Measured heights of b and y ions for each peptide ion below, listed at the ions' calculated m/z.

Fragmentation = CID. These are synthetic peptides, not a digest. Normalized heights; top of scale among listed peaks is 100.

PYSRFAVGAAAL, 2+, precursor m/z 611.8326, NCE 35
203.139 3 y2
261.123 2 b2
274.176 3 y3
345.213 1 y4
348.155 2 b3
402.235 6 y5
411.219 7 b7++
439.730 3 b8++
475.248 27 b9++
501.303 14 y6
504.257 8 b4
510.767 100 b10++
546.285 93 b11++
563.306 4 y11++
572.340 3 y7
651.325 3 b5
719.409 2 y8
722.362 17 b6
821.430 38 b7
875.510 2 y9
878.452 5 b8
949.489 22 b9
962.542 7 y10
1020.526 13 b10
1091.563 4 b11

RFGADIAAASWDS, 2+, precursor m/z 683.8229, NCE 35
221.077 2 y2
304.177 1 b2
366.195 1 b7++
401.714 3 b8++
407.156 11 y3
432.235 3 b4
437.233 6 b9++
480.749 9 b10++
494.188 30 y4
547.262 13 b5
565.225 50 y5
573.788 10 b11++
631.302 90 b12++
636.262 17 y6
660.346 27 b6
707.299 14 y7
731.383 31 b7
802.421 48 b8
820.384 4 y8
873.458 100 b9
935.411 3 y9
960.490 44 b10
1146.569 16 b11

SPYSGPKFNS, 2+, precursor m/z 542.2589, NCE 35
185.092 18 b2
220.093 3 y2
348.155 38 b3
432.716 6 b8++
435.187 41 b4
450.217 68 y8++
489.738 100 b9++
492.209 50 b5
495.256 3 y4
498.743 53 y9++
589.262 3 b6
592.309 56 y5
649.330 76 y6
717.357 21 b7
736.362 94 y7
864.425 15 b8
899.426 41 y8
978.468 6 b9

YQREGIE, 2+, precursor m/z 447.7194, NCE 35
148.060 37 y1
261.145 6 y2
292.129 35 b2
318.166 3 y3
366.188 5 y6++
374.193 20 b6++
577.273 11 b4
603.310 100 y5
634.294 10 b5
731.368 12 y6
747.378 100 b6

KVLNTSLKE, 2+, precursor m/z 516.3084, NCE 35
148.060 3 y1
228.171 8 b2
276.155 24 y2
341.255 10 b3
389.239 7 y3
402.727 3 y7++
442.782 8 b8++
452.261 26 y8++
455.298 3 b4
476.271 11 y4
556.345 6 b5
577.319 10 y5
643.377 13 b6
691.362 17 y6
756.461 100 b7
804.446 57 y7
884.556 39 b8
903.515 43 y8

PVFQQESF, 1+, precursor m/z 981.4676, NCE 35
344.197 5 b3
472.255 29 b4
510.219 10 y4
600.314 39 b5
638.278 11 y5
729.357 100 b6
785.346 29 y6
816.389 64 b7
884.415 2 y7

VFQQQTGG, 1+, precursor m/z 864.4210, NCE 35
247.144 2 b2
362.167 4 y4
375.203 11 b3
490.226 17 y5
503.261 24 b4
618.284 21 y6
631.320 89 b5
732.367 100 b6
765.353 5 y7
789.389 32 b7

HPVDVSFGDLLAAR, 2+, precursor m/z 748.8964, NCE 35
235.119 24 b2
543.361 35 y5
680.367 100 y13++
715.410 12 y7
862.478 12 y8
949.510 35 y9
954.432 12 b9
1048.579 24 y10
1163.605 41 y11
1262.674 82 y12
1359.727 12 y13